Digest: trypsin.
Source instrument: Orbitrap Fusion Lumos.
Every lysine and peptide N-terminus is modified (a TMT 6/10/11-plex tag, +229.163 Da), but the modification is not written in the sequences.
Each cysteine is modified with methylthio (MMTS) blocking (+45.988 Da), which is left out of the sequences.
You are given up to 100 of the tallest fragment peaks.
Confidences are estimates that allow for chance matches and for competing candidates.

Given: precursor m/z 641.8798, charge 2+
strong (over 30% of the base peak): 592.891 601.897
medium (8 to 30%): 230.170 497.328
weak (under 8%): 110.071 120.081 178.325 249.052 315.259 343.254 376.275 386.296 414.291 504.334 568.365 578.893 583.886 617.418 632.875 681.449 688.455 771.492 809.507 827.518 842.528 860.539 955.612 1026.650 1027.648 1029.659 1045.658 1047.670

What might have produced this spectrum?
LAT(ph)ALQK (secure)

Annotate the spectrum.
230.17  tag ion
315.26  a1
343.25  b1
376.28  y1
386.30  a2
414.29  b2
497.33  b3-98
504.33  y2
568.37  b4-98
592.89  parent-98^2
617.42  y3
632.88  parent-18^2
681.45  b5-98
688.46  y4
771.49  y5-98
809.51  b6-98
842.53  y6-98